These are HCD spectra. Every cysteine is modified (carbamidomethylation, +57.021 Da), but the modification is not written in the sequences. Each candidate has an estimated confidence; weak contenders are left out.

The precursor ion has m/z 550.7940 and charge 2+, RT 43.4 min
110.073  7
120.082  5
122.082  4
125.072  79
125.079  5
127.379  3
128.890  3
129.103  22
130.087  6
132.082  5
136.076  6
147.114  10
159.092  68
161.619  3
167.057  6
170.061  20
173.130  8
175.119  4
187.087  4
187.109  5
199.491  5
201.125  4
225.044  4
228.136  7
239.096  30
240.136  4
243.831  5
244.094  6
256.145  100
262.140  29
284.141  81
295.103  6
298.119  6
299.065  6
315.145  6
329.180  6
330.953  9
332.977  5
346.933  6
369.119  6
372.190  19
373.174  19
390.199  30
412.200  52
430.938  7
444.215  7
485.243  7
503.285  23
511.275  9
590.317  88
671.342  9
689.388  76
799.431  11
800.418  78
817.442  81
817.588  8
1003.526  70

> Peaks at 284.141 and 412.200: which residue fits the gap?
The observed gap, 128.059, agrees with the residue mass of glutamine (Q), 128.059.

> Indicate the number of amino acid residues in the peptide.
9 residues in total.

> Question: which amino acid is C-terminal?
Lysine, i.e. K.

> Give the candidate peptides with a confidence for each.
PWQVSLQDK
Confidence: 0.99
Other possibilities: none in contention

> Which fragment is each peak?
mz,ion
147.114,y1
262.140,y2
390.199,y3
503.285,y4
590.317,y5
689.388,y6
817.442,y7
1003.526,y8
284.141,b2
412.200,b3
129.103,y1-H2O
130.087,y1-NH3
372.190,y3-H2O
373.174,y3-NH3
799.431,y7-H2O
800.418,y7-NH3
256.145,a2
173.130,internal SL-CO
187.109,internal VS
201.125,internal SL
228.136,internal QV
244.094,internal QD
315.145,internal WQ
444.215,internal SLQD
159.092,imm. W

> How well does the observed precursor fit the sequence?
With a calculated m/z of 550.7904, the error comes to +6.6 ppm.